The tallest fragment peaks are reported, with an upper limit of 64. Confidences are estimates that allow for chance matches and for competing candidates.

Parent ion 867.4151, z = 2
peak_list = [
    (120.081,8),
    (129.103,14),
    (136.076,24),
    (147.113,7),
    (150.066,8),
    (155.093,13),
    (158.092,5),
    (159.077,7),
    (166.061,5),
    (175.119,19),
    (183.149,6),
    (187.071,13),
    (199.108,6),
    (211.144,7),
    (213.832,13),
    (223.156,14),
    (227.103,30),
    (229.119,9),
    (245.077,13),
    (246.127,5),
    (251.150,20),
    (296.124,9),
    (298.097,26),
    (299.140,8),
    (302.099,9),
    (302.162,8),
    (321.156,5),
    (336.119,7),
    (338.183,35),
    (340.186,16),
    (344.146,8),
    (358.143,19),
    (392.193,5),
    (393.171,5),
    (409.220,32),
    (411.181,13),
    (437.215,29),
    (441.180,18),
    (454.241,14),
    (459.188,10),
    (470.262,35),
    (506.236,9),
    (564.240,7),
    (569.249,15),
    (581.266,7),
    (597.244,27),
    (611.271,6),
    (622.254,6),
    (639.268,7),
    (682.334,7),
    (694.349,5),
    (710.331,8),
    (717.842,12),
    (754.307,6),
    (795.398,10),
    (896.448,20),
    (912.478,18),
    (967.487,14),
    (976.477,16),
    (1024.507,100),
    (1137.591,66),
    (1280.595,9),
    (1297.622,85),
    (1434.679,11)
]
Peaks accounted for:
y1 175.119
y2 338.183
y4 581.266
y5 694.349
y6 795.398
y7 896.448
y8 967.487
y9 1024.507
y10 1137.591
y11 1297.622
y12 1434.679
y12^2 717.842
b2 187.071
b4 437.215
b5 597.244
b6 710.331
y1-NH3 158.092
y2-NH3 321.156
y4-NH3 564.240
y11-NH3 1280.595
a2 159.077
a4 409.220
a5 569.249
a6 682.334
internal-LH-CO 223.156
internal-LH 251.150
internal-HC(cam) 298.097
internal-LHC(cam) 411.181
Imm-Y 136.076
First choice: GELHC(cam)IGATTLNEYR (0.99)
Modifications: carbamidomethylation on C5 | Monoisotopic mass: 1732.8203 Da | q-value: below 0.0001 | Source protein: Chaperone protein ClpB (clpB, Q99VB5) | Protein positions: 305-319 | Taxon: Staphylococcus aureus

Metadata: Organism: Staphylococcus aureus. Sample details: strain: SA191REV (sequence type 239); material: cells; medium: LB. enzyme=trypsin. The mass spectrometer was Q Exactive HF.